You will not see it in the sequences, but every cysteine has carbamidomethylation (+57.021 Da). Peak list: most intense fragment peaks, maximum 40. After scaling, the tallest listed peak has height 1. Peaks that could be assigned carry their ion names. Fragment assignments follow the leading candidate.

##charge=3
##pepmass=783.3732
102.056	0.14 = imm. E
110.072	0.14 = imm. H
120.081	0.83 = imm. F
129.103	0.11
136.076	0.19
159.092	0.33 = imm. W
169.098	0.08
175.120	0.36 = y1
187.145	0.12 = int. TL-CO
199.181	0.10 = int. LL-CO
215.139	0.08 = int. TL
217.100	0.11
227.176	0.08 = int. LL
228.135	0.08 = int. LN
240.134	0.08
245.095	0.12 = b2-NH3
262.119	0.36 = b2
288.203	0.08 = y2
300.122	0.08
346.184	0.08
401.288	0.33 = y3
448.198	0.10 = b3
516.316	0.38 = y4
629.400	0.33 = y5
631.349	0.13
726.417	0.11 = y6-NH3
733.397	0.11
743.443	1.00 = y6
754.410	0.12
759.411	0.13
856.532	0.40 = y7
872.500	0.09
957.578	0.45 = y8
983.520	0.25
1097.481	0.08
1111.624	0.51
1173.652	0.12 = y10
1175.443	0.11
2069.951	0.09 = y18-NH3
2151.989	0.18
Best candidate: FNWMGHDGTESETLNLDLLR
Certainty: almost certain, 99%
Next best: n/a
Mods: none
Precursor error: +3.2 ppm
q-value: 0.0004
Species: Trypanosoma brucei
Neutral mass: 2347.098 Da

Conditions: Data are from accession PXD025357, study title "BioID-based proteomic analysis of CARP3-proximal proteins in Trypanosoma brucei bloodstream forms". The sample is from Trypanosoma brucei. Sample details: material: cells; time: bloodstream form. Proteins were digested with trypsin. The measurements were made on Q Exactive. Charge deconvolution was applied to those fragments whose charge was readable.